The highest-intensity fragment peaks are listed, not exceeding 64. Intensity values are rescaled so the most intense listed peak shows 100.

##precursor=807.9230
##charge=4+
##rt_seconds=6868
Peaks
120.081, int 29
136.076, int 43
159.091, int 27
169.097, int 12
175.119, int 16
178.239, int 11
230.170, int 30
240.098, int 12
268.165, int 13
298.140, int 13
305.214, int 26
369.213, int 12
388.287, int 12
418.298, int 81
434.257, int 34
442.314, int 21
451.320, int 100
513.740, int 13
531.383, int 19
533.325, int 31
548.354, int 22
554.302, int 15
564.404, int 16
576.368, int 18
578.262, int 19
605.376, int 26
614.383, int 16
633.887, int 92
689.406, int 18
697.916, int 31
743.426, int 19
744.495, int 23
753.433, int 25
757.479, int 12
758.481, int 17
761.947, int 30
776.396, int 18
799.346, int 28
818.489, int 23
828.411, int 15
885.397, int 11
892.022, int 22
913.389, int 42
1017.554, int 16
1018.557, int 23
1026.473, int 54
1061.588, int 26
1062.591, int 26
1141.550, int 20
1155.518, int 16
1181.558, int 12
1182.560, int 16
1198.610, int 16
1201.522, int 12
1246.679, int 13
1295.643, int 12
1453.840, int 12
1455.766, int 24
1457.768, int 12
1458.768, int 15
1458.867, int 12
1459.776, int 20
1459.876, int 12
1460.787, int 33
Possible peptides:
1. (tmtpro)-IDC(triox)DNLEQYFIQQGGGPDK(tmtpro)K(tmtpro) (fairly high)
Modifications: a TMTpro tag on the N-terminus, trioxidation on C3, a TMTpro tag on K19 and a TMTpro tag on K20
Bonds covered: 15 of 19
Source protein: ATP-dependent RNA helicase DDX1 (DDX1, Q92499)
Location: 517-536
Matched peaks:
451.320,y1
442.314,y2^2+
548.354,y4^2+
605.376,y6^2+
633.887,y7^2+
697.916,y8^2+
761.947,y9^2+
818.489,y10^2+
892.022,y11^2+
418.298,b1
533.325,b2
799.346,b4
913.389,b5
1026.473,b6
1155.518,b7
689.406,y8-17^2+
753.433,y9-17^2+
885.397,a5
120.081,F immonium
136.076,Y immonium
305.214,whole tag

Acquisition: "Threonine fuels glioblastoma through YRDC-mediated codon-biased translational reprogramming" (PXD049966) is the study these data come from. Origin (species): Homo sapiens. Cell pellets lysed in NP-40 buffer with protease and phosphatase inhibitors; 50 µg protein trypsin-digested, TMTpro labelled, fractionated, and analysed on an Orbitrap Fusion Lumos with MS2 acquisition. The sample: strain: GSC456; material: glioblastoma stem cells; health: glioblastoma; fraction: 04. Enzyme used for proteolysis: trypsin. Instrument and fragmentation method: Orbitrap Fusion Lumos, HCD.